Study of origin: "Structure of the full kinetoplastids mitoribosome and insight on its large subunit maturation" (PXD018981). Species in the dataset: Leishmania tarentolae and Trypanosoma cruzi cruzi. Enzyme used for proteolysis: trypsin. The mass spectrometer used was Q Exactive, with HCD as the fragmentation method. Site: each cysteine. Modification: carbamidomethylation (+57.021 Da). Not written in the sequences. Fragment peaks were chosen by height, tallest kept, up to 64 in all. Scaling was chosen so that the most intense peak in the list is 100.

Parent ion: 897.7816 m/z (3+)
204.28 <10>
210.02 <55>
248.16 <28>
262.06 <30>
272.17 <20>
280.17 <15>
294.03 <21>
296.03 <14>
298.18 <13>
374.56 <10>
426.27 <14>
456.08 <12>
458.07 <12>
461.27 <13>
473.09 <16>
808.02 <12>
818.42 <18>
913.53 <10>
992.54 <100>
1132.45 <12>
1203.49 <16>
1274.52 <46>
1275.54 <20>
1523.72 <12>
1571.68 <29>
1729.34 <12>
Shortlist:
1. ASSDNEGDREAAAPSIKPFSTVNVTK: 0.90
Theoretical neutral mass: 2690.3148 Da
Matched intensity: 45%
Cleavages seen: 7 of 25
Protein: Uncharacterized protein (LtaPh_3106600, A0A640KP88)
Organism: Leishmania tarentolae
Order taken from the database: A1-A11, P14-I16, P18-V22, N23-V24, T25-K26
Fragment annotation: 248.16: y_2+, 426.27: int PSIK, 461.27: y_4+, 992.54: y_9+, 1132.45: b_11+, 1203.49: b_12+, 1274.52: b_13+, 1571.68: b_16+